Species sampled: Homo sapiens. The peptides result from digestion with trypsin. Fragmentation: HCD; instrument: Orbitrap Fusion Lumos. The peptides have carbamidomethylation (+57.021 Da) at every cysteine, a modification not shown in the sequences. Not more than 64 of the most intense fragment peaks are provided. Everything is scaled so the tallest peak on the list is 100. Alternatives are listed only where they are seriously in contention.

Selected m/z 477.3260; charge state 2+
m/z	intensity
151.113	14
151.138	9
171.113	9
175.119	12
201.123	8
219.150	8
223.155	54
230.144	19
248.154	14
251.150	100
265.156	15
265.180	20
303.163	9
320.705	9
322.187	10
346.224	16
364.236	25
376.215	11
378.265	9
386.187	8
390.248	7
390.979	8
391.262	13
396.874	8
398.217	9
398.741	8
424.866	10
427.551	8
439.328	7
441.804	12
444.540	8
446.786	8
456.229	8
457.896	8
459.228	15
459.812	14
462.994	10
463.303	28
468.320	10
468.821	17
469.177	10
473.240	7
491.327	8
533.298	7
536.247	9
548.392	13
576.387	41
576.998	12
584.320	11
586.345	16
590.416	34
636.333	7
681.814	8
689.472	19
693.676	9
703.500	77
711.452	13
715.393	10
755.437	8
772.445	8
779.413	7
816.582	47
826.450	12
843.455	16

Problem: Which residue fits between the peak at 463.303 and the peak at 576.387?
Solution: The residue mass of leucine or isoleucine (L/I) is 113.084, which matches the gap of 113.084.

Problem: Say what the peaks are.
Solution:
151.138	y1
265.180	y2
378.265	y3
590.416	y5
703.500	y6
816.582	y7
251.150	b2
364.236	b3
463.303	b4
576.387	b5
689.472	b6
248.154	y2-NH3
346.224	b3-H2O
223.155	a2
548.392	a5
468.320	prec-H2O++
439.328	internal LIVL

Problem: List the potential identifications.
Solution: HLIVLINK(+4.03) - confident, 99%

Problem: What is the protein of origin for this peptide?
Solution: Eukaryotic peptide chain release factor GTP-binding subunit ERF3B (GSPT2, Q8IYD1), residues 343 to 350 (shared; other genes: 1).

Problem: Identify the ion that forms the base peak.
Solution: The peak at m/z 251.150 comes from b2, that is, the first 2 residues (HL), charge 1+.

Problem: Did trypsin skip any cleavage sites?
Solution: No, none.